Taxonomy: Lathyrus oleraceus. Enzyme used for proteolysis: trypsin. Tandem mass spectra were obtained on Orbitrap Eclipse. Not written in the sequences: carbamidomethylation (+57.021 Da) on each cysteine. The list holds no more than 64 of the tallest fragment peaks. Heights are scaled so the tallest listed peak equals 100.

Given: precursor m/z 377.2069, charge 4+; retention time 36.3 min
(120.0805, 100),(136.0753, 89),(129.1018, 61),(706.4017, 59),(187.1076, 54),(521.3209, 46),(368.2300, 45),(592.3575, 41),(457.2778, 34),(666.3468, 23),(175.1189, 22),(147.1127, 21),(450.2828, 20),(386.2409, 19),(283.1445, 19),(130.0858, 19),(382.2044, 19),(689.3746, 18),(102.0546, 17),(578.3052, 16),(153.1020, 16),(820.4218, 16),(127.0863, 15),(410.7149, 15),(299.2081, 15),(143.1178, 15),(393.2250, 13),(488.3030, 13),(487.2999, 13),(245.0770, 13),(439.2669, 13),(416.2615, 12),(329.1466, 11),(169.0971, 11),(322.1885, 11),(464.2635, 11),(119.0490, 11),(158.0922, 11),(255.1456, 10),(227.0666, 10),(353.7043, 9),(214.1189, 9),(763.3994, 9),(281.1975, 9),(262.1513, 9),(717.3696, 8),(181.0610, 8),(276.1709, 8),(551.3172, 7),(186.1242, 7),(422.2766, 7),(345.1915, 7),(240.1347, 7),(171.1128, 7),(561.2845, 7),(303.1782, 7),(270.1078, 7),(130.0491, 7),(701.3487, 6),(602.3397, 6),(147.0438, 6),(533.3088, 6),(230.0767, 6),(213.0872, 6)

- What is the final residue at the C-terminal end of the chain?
  Lysine, i.e. K.

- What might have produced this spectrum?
  KGISAEDVNAAFRK
Assignment confidence: confident

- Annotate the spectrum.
  147.1127 [y1] | 450.2828 [y3] | 521.3209 [y4] | 592.3575 [y5] | 706.4017 [y6] | 353.7043 [y6++] | 186.1242 [b2] | 299.2081 [b3] | 386.2409 [b4] | 457.2778 [b5] | 701.3487 [b7] | 129.1018 [y1-H2O] | 130.0858 [y1-NH3] | 689.3746 [y6-NH3] | 345.1915 [y6-NH3++] | 169.0971 [b2-NH3] | 281.1975 [b3-H2O] | 368.2300 [b4-H2O] | 439.2669 [b5-H2O] | 143.1178 [internal-GI-CO] | 171.1128 [internal-GI] | 214.1189 [internal-VN] | 227.0666 [internal-ED-H2O] | 245.0770 [internal-ED] | 329.1466 [internal-DVN] | 102.0546 [imm E] | 120.0805 [imm F]
Likely interfering peptide: FYGPDEFKK [z=3] - 422.2766 [y3] | 551.3172 [y4] | 666.3468 [y5] | 763.3994 [y6] | 820.4218 [y7]